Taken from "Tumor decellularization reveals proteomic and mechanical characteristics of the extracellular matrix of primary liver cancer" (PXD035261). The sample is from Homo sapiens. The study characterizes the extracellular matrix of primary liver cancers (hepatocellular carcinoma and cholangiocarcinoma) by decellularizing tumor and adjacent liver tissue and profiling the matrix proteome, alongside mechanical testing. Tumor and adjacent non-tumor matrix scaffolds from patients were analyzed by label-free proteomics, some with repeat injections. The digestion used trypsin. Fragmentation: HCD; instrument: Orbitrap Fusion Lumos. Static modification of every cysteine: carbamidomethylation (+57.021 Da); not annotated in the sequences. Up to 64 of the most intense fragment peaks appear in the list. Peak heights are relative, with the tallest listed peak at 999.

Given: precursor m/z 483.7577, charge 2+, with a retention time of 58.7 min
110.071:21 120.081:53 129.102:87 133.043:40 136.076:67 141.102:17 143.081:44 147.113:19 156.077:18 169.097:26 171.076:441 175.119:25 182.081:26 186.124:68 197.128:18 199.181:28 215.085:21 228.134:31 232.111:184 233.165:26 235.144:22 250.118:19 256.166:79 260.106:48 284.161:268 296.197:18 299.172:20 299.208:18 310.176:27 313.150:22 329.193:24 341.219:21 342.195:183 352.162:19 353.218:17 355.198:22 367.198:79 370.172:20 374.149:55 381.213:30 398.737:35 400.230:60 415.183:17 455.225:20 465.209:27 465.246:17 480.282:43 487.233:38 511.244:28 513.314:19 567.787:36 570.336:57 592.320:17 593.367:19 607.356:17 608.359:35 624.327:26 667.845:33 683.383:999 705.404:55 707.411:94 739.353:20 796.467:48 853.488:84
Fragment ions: 182.08 is y(1) +Y; 310.18 is y(2) +K; 367.20 is y(3) +G; 480.28 is y(4) +I; 593.37 is y(5) +L; 707.41 is y(6) +N; 260.11 is b(2) +CV; 374.15 is b(3) +N; 487.23 is b(4) +L; 133.04 is a(1); 232.11 is a(2); 136.08 is immonium Y
Candidates, best first:
#1 CVNLIGKY | strong
Mods: only the fixed ones
Elemental formula: C43H71N11O12S
Monoisotopic mass: 965.5004 Da
Precursor mass error: +0.4 ppm
Intensity explained: 17%
Backbone bonds with an ion: 6 of 7
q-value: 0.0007
Protein match: Fibrillin-1 (FBN1, P35555)
Species: Homo sapiens
Measured neutral mass: 965.501 Da
Peptide ends: one end was not made by the enzyme
Order taken from the database: C1-V2